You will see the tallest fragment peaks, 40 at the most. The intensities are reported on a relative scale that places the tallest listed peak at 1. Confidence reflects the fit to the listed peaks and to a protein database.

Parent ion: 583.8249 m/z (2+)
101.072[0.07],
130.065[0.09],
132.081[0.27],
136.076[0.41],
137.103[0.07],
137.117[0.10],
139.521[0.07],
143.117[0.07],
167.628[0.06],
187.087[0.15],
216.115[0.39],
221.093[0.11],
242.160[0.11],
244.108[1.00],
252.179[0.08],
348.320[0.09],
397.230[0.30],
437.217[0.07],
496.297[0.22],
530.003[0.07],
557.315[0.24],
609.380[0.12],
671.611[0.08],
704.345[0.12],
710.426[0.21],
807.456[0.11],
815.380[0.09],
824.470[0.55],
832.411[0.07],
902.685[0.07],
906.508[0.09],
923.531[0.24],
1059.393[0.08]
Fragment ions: immonium Q at 101.072, y1-H2O at 137.117, a2 at 216.115, b2 at 244.108, y4 at 397.230, y5 at 496.297, y6 at 609.380, y7 at 710.426, y8-NH3 at 807.456, y8 at 824.470, y9-NH3 at 906.508, y9 at 923.531
Peptide: GWVNTLVGGQK(+8.01)
Posterior probability: 99%
PTMs: a heavy SILAC label on K11; Formula: C46[13C]6H83N13[15N]2O15; Calculated monoisotopic mass: 1165.6335 Da; Precursor error: +1.5 ppm; Matched intensity: 58%; Source protein: Insulin-degrading enzyme (IDE, P14735); Location: 354-364; Measured neutral mass: 1165.635 Da

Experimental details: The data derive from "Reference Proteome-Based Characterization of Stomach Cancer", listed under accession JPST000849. Sample from Homo sapiens. Experimental condition: strain: MKN-45; material: cells; health: stomach cancer; fraction: fraction 7. Digest: trypsin. Mass spectrometer: Q Exactive. Fragmentation method: HCD.